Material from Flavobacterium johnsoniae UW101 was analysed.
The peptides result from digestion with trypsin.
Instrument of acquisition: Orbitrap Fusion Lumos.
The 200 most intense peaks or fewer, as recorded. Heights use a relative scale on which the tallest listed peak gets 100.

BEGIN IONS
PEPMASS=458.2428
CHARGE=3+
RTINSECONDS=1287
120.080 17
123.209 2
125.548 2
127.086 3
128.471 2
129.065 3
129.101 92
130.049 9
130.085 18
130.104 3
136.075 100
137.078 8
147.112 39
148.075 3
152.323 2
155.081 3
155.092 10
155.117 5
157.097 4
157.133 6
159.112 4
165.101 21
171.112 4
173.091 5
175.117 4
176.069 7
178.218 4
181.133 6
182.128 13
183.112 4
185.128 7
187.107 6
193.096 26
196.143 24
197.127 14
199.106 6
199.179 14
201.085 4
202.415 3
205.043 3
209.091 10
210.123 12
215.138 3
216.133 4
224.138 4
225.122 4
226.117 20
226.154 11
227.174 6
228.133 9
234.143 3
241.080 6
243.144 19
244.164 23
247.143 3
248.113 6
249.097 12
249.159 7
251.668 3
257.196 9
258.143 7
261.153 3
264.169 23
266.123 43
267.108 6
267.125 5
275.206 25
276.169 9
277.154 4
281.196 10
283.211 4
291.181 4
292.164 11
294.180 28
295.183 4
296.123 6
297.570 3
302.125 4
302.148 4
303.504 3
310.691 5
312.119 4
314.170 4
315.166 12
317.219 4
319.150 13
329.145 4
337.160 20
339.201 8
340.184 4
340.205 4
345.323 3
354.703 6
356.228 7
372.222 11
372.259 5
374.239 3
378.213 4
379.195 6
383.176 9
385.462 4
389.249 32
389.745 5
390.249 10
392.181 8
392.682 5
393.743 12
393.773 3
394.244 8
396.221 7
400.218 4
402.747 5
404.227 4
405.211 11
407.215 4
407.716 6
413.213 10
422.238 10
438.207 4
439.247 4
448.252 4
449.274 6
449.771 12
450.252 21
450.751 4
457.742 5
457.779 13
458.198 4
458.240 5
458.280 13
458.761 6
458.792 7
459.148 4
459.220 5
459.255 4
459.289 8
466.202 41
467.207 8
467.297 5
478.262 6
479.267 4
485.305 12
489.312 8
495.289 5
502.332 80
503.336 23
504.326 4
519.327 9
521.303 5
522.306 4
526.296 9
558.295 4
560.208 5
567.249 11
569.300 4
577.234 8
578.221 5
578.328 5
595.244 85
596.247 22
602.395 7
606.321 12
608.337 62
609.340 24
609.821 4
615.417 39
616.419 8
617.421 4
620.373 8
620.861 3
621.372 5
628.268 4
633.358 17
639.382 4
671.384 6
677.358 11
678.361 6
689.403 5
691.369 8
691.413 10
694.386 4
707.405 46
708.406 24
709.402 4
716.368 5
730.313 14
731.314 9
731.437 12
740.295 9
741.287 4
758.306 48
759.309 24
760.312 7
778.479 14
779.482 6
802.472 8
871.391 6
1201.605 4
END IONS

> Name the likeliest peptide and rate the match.
HQAEEYILNKK, probability 0.99

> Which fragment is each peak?
129.101,y1-H2O
130.085,y1-NH3
130.104,y1-H2O M+1
136.075,imm(Y)
137.078,imm(Y) M+1
147.112,y1
173.091,int(AE-CO)
199.179,int(IL-CO)
201.085,int(AE)
227.174,int(IL)
228.133,int(LN)
243.144,int(NK)
248.113,b2-H2O
249.097,b2-NH3
249.159,int(YI-CO)
251.668,y4++
257.196,y2-H2O
266.123,b2
267.125,b2 M+1
275.206,y2
277.154,int(YI)
319.150,b3-H2O
329.145,int(QAE)
337.160,b3
356.228,int(LNK)
372.222,y3-NH3
389.249,y3
389.745,y6++
390.249,y3 M+1
438.207,a4
466.202,b4
467.207,b4 M+1
485.305,y4-NH3
502.332,y4
503.336,y4 M+1
567.249,a5
577.234,b5-H2O
578.221,b5-NH3
595.244,b5
596.247,b5 M+1
609.821,y10-NH3++
615.417,y5
616.419,y5 M+1
617.421,y5 M+2
730.313,a6
731.314,a6 M+1
740.295,b6-H2O
741.287,b6-NH3
758.306,b6
759.309,b6 M+1
760.312,b6 M+2
778.479,y6
779.482,y6 M+1
871.391,b7

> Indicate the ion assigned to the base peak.
The ion at m/z 136.075 is imm(Y), corresponding to the immonium ion of tyrosine.

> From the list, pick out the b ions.
b2, b3, b4, b5, b6 and b7.

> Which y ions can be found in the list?
y1, y2, y3, y4, y5 and y6.